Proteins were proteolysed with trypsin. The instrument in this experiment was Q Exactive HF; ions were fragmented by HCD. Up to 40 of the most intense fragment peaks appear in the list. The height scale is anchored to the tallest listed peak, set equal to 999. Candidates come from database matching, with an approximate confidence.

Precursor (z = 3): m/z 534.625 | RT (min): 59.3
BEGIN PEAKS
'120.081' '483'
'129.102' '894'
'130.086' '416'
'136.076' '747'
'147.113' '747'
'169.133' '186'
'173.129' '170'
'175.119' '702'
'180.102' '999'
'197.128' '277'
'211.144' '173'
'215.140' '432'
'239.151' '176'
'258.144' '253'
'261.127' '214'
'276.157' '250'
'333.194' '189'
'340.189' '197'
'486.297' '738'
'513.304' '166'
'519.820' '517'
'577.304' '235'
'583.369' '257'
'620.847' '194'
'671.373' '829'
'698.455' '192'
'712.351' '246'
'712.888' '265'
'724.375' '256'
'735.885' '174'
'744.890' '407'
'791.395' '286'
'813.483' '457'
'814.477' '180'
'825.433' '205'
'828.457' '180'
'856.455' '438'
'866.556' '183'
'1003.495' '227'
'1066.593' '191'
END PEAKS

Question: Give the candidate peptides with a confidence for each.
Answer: IM[Oxidation]TSDSRPIVPLEK
Posterior probability: 99%

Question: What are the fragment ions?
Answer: 129.10 = y1-18, 130.09 = y1-17, 147.11 = y1, 197.13 = b2-64, 258.14 = y2-18, 261.13 = b2, 276.16 = y2, 340.19 = int(PLE), 486.30 = y4, 519.82 = y9(2+), 620.85 = y11(2+), 671.37 = y12(2+), 712.89 = y13-64(2+), 735.89 = y13-18(2+), 744.89 = y13(2+)

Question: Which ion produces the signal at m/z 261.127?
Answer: Peak m/z 261.127 -> b2: the first 2 residues (IM), charge 1+.

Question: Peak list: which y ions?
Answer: y1, y2, y4, y9, y11, y12 and y13.

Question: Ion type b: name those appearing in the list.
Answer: b2.